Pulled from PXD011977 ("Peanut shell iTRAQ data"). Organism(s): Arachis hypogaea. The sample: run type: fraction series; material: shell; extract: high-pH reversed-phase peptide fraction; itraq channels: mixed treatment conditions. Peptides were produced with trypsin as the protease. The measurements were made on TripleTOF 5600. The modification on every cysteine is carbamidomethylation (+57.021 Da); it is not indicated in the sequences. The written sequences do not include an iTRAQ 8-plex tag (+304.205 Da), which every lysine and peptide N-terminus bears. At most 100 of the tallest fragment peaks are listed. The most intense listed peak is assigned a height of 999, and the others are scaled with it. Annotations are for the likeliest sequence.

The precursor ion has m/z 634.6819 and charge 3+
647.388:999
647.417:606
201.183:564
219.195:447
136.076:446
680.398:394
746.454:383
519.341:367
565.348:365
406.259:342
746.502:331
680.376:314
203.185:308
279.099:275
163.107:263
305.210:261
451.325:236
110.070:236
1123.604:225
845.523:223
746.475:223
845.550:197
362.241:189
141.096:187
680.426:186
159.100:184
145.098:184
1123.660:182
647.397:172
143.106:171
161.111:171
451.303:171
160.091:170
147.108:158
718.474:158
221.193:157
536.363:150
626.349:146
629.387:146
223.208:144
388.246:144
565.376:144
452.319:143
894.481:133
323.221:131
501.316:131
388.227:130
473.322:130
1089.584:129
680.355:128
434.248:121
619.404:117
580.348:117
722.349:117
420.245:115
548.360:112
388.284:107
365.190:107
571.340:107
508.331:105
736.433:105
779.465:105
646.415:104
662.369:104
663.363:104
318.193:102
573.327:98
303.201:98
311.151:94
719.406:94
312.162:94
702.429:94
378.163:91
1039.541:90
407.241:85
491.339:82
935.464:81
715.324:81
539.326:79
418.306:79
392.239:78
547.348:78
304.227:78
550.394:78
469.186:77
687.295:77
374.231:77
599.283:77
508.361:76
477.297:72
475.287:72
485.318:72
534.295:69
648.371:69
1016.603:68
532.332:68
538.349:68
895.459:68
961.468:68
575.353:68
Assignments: y1 +K 451.325, y2 +G 508.331, y3 +G 565.348, y4 +N[Deamidated] 680.398, y5 +V 779.465, y6 +D 894.481, b1 +T 406.259, b2 +L 519.341, b3 +Q 647.397, b4 +V 746.475, b5 +V 845.550, b7 +YD 1123.604, y3-H2O 547.348, y4-H2O 662.369, y4-NH3 663.363, y7-H2O 1039.541, b2-H2O 501.316, b3-H2O 629.387, a2 491.339, a3 619.404, a4 718.474, int. VYD 378.163, immonium Y 136.076, cleaved tag 305.210
Possible sequences:
1. TLQVVYDVN[Deamidated]GGK 0.99
Modifications: deamidation on N9 | Elemental formula: C71[13C]14H140N20[15N]2O26 | Monoisotopic mass: 1901.0720 Da | Precursor mass error: -25.3 ppm | Bonds covered: 11 of 11 | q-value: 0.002 | Order not fixed by the main ion series: none